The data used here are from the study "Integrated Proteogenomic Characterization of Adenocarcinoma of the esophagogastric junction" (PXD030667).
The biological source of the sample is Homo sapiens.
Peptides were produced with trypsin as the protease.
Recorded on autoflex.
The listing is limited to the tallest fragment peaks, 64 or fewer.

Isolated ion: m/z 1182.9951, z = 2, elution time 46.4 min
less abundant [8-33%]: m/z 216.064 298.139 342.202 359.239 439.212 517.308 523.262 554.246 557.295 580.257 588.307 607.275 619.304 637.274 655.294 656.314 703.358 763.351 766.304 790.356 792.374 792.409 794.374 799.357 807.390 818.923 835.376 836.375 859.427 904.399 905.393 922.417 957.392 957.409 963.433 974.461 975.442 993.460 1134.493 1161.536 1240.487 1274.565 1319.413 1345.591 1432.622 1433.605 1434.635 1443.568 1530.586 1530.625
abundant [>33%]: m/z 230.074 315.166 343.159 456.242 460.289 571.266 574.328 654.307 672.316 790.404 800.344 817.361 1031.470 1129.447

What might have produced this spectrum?
DNLLDTYSADQGDS(+79.97)SEGGTLAR
Assignment confidence: very likely

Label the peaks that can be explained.
b3	343.16
y6	574.33
b6	672.32
b4	456.24
y11-H3PO4	1031.47
y4	460.29
y11	1129.45
b2	230.07
b5	571.27
b7-H2O	817.36
b6-H2O	654.31
y8	790.40
a3	315.17
y12-NH3	1240.49
y9-H3PO4	859.43
b6-NH3	655.29
y5	517.31
y10-H3PO4	974.46
y14-H3PO4	1345.59
y3	359.24
b9-H2O	975.44
y15-H3PO4	1432.62
internal LLD	342.20
a7	807.39
b8	922.42
y13-H3PO4	1274.57
b8-NH3	905.39
b7 isotope	836.38
b7	835.38
y9	957.41
b5-NH3	554.25
y14	1443.57
y6-NH3	557.30
b9	993.46
b4-NH3	439.21
b8-H2O	904.40
y15	1530.63

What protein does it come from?
Sulfhydryl oxidase 2 (QSOX2, Q6ZRP7), residues 565 to 586.

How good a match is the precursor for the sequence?
Error in ppm: +0.1 (calculated m/z 1182.9950).

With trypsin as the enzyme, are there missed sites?
It has none.

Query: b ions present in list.
b2, b3, b4, b5, b6, b7, b8 and b9.